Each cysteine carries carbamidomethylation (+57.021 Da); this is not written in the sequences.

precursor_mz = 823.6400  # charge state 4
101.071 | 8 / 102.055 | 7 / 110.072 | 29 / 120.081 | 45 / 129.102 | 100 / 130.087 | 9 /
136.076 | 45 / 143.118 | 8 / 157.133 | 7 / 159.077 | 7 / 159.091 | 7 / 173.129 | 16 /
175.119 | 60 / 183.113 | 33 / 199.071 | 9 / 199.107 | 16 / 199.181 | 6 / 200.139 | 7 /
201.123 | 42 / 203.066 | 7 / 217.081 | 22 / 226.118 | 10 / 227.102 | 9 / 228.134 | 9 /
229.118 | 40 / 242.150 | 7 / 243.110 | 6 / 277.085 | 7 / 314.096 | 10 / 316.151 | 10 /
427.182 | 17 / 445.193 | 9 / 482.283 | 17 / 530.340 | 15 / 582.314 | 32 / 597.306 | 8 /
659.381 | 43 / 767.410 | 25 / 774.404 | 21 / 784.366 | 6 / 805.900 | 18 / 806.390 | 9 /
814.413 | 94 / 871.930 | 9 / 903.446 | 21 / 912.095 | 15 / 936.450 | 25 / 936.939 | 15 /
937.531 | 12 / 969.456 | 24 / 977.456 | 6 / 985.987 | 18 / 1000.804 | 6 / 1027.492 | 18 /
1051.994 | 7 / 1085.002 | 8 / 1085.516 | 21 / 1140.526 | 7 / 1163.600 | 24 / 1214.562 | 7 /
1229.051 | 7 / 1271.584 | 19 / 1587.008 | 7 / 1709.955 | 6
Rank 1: LDSELKNMQDM[Oxidation]VEDYRNKYEDEINKR [50%]; LDSELKNM[Oxidation]QDMVEDYRNKYEDEINKR [45%]
The fragments leave the site open.
From protein: Keratin, type II cytoskeletal 1 (KRT1, P04264) | Species: Homo sapiens
Peak annotations, taking the likeliest candidate:
175.119  y1
530.340  y4
659.381  y5
774.404  y6
903.446  y7
814.413  y12²⁺
871.930  y13²⁺
936.450  y14²⁺
985.987  y15²⁺
912.095  y21³⁺
229.118  b2
316.151  b3
445.193  b4
805.900  y12-NH3²⁺
977.456  y15-NH3²⁺
427.182  b4-H2O
201.123  a2
199.071  SE-H2O internal
200.139  IN-CO internal
203.066  DS internal
217.081  SE internal
228.134  IN internal
101.071  immonium Q
102.055  immonium E
136.076  immonium Y

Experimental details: In terms of species, the sample is from Homo sapiens. Conditions of this sample: material: fibroblast cells; treatment: interleukin 1-beta; extract: nuclear protein fraction; method: data-dependent LC-MS/MS, Q Exactive, label-free. Protease for the digest: trypsin. Tandem mass spectra were obtained by HCD.